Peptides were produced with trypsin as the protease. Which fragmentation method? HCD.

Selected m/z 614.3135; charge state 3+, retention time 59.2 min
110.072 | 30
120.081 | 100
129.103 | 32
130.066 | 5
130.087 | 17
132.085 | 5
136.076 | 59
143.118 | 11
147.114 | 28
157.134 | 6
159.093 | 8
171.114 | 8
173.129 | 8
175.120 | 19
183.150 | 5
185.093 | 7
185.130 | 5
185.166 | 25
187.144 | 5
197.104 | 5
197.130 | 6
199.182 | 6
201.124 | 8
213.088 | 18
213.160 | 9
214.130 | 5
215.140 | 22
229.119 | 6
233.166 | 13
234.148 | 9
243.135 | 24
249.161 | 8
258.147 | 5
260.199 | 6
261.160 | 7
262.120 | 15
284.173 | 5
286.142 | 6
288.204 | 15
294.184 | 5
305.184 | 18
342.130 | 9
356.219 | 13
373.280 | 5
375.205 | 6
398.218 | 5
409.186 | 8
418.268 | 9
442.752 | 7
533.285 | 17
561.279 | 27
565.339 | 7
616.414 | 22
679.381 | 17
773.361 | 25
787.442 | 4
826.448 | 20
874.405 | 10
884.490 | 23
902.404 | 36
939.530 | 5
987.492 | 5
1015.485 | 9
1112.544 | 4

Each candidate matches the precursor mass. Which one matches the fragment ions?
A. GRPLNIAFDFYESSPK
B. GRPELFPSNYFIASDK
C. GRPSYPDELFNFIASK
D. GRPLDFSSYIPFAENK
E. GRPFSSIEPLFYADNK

GRPSYPDELFNFIASK, candidate C.

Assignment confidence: 0.99
Interpreted peaks:
120.081	immonium F
129.103	y1-18
130.087	y1-17
136.076	immonium Y
147.114	y1
157.134	internal IA-28
185.093	internal PS
185.130	internal IA
197.104	b2-17
201.124	y4-17(2+)
213.088	internal PD
214.130	b2
215.140	internal EL-28
233.166	internal LF-28
234.148	y2
243.135	internal EL
261.160	internal LF
262.120	internal FN
305.184	y3
342.130	internal PDE
375.205	internal LFN
398.218	b4
409.186	internal FNF
418.268	y4
533.285	a5
561.279	b5
565.339	y5
679.381	y6
773.361	b7
826.448	y7
874.405	a8
902.404	b8
939.530	y8
987.492	a9
1015.485	b9